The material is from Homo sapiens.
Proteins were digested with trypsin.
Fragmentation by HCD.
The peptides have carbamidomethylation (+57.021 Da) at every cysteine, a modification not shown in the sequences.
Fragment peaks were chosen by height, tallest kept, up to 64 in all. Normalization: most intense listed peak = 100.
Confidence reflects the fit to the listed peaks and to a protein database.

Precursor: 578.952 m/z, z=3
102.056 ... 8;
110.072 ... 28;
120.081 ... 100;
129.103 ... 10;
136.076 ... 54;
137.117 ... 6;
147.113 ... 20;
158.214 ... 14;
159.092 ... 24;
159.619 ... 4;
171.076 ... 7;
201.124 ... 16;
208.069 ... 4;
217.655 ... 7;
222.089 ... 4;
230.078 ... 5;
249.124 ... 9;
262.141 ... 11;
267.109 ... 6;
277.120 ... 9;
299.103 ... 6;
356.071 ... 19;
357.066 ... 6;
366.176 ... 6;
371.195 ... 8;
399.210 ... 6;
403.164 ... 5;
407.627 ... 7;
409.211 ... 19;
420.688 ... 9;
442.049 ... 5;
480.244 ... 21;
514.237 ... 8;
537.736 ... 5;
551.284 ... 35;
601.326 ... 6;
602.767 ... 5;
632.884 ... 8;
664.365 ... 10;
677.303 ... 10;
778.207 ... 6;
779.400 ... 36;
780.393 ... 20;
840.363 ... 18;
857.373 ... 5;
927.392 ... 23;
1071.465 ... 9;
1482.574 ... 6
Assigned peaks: 147.113 [y1], 262.141 [y2], 409.211 [y3], 480.244 [y4], 551.284 [y5], 664.365 [y6], 779.400 [y7], 277.120 [b2], 857.373 [b7], 1071.465 [b9], 129.103 [y1-H2O], 840.363 [b7-NH3], 420.688 [b7-NH3 2+], 249.124 [a2], 267.109 [int EH], 366.176 [int EHV], 371.195 [int DIAA], 102.056 [E immonium], 110.072 [H immonium], 120.081 [F immonium]
Proposed peptide: FEEHVQSVDIAAFN(deam)K
Chance of being right: 99%
PTMs: deamidation on N14
Chemical formula: C78H115N19O26
Explained intensity: 56%
Cleavages seen: 9 of 14
Source protein: Elongation factor 1-delta (EEF1D, P29692)
Position in protein: 266-280
Taxon: Homo sapiens
Measured neutral mass: 1733.834 Da
Order not shown by the fragments: F1-E2, E3-S7